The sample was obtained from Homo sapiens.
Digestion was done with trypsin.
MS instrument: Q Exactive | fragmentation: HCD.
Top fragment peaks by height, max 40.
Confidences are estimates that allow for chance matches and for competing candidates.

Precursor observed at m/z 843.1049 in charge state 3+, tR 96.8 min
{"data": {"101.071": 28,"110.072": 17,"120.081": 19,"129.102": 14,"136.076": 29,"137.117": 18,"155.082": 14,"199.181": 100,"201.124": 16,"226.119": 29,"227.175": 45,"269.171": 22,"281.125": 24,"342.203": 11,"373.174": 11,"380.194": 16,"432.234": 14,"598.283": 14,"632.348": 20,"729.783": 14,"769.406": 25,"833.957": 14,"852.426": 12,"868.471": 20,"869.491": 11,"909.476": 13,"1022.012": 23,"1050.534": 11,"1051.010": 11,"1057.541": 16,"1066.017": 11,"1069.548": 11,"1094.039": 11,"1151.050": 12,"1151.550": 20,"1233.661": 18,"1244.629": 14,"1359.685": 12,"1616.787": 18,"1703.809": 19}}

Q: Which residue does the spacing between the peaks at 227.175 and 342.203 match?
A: The gap equals 115.028 and corresponds to aspartate (D), which has a residue mass of 115.027.

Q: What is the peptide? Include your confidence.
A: IIDSGPQLSGSLDYNVVHSLYNK[Label:13C(6)15N(2)]
Assignment confidence: near certain

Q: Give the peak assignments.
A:
a2 199.181
b2 227.175
internal-PQ 226.119
imm. Y 136.076
imm. Q 101.071
y6 769.406
y2 269.171
y5 632.348
y21^2 isotope 1151.550
y7 868.471
y14 1616.787
y1-H2O 137.117
imm. H 110.072
internal-LS 201.124
y3 432.234
y10 1244.629
internal-GP 155.082
y11 1359.685
y15^2 852.426
y21^2 1151.050
internal-IDSG 373.174
b3 342.203

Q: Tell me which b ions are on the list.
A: b2 and b3.